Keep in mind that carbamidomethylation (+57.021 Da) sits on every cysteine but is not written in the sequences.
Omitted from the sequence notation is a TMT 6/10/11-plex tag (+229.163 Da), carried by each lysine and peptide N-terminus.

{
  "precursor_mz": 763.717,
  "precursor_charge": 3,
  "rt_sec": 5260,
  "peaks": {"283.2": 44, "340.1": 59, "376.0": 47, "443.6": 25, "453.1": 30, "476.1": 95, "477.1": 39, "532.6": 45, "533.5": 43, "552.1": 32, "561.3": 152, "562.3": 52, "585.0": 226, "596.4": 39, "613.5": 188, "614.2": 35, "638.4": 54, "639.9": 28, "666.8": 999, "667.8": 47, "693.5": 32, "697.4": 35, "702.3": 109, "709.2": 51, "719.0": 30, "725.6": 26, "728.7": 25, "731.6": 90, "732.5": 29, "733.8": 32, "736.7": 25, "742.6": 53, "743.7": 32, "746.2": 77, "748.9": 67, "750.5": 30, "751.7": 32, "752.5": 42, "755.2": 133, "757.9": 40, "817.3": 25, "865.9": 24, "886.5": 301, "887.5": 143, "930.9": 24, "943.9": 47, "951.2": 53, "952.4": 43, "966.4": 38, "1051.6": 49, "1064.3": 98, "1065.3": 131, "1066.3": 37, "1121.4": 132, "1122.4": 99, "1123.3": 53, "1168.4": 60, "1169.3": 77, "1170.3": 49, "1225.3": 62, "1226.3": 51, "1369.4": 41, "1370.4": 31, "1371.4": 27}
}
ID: TTCSSGGALGPGQPSEGLLDR - 90%
Modifications: only the fixed ones; Matched intensity: 32%; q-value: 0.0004; Source protein: CKLF-like MARVEL transmembrane domain-containing protein 7 (Cmtm7, Q9ESD6); Organism: Mus musculus; Precursor neutral mass: 2288.129 Da
Labelled peaks:
886.5 y(8)
585.0 y(11)^2+
613.5 y(12)^2+
561.3 b(10)^2+
1121.4 b(10)
702.3 y(6) or b(13)^2+
1122.4 b(10) iso1
1064.3 b(9)
476.1 b(8)^2+
1168.4 y(11)
951.2 b(8)
943.9 b(18)^2+
733.8 y(15)^2+

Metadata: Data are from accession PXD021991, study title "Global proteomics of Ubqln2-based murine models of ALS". The study covers Homo sapiens and Mus musculus. Experimental condition: material: hippocampus; tmt channels: Ubqln2 knockout and wild type littermates mixed; method: TMT10-plex SPS-MS3, Orbitrap Fusion; fraction: 10. The digestion used trypsin. Fragmentation method: CID. The fragment scans are low resolution (about ±0.5 m/z).